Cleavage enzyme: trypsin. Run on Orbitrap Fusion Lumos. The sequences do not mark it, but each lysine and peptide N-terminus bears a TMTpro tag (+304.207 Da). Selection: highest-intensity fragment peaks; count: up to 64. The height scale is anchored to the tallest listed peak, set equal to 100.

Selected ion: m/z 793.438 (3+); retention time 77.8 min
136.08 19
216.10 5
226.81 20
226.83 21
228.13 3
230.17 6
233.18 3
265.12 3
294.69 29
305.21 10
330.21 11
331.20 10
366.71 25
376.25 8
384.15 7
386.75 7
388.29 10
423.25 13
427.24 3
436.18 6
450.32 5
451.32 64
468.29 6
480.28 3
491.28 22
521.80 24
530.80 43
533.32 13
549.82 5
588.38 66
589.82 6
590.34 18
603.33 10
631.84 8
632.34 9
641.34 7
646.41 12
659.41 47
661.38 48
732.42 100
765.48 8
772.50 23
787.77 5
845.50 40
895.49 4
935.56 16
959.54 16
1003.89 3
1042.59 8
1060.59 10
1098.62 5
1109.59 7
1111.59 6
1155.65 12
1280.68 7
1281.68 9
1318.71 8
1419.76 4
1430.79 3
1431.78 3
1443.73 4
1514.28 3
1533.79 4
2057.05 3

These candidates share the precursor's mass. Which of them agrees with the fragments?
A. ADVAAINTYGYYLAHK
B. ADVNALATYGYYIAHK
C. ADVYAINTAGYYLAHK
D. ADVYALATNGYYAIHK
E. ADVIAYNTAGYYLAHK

A, namely ADVAAINTYGYYLAHK.

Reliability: confident, 99%
Matched peaks:
136.08 Imm-Y
216.10 internal-NT
228.13 internal-IN
265.12 internal-TY
294.69 y2 2+
305.21 cleaved tag
330.21 y3 2+
376.25 b1
384.15 internal-YGY
386.75 y4 2+
436.18 internal-NTYG
451.32 y1
468.29 y5 2+
491.28 b2
549.82 y6 2+
588.38 y2
590.34 b3
659.41 y3
661.38 b4
732.42 b5
772.50 y4
845.50 b6
935.56 y5
959.54 b7
1042.59 b8-H2O
1060.59 b8
1098.62 y6
1155.65 y7
1280.68 b10
1281.68 b10 13C
1318.71 y8
1419.76 y9
1443.73 b11
1533.79 y10